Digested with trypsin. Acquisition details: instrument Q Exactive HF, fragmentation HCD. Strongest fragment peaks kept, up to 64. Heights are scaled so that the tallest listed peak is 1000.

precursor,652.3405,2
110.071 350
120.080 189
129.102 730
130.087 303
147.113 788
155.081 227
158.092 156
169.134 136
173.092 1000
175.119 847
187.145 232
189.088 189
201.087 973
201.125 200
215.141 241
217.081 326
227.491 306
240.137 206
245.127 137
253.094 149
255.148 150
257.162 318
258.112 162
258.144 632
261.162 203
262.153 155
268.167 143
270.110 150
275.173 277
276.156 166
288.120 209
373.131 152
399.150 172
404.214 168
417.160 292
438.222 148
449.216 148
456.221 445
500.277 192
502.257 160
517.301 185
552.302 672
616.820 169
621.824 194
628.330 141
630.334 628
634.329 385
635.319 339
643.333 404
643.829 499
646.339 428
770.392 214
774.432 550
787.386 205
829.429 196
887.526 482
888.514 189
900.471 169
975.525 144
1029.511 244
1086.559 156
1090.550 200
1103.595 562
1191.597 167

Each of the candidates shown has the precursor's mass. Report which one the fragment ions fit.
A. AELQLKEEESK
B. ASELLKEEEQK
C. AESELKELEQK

Pick C, AESELKELEQK. b and y ions matched: 5 for A, 7 for B and 16 for C.

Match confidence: near certain
What each peak is:
  129.102 y1-H2O
  130.087 y1-NH3
  147.113 y1
  173.092 a2
  189.088 int ES-CO
  201.087 b2
  217.081 int ES
  257.162 y2-H2O
  258.144 y2-NH3
  270.110 b3-H2O
  275.173 y2
  288.120 b3
  399.150 b4-H2O
  404.214 y3
  417.160 b4
  500.277 y4-NH3
  517.301 y4
  552.302 y9²⁺
  616.820 y10²⁺
  628.330 y5-H2O
  643.333 prec-H2O²⁺
  643.829 prec-NH3²⁺
  646.339 y5
  774.432 y6
  787.386 b7
  887.526 y7
  900.471 b8
  1029.511 b9
  1086.559 y9-NH3
  1103.595 y9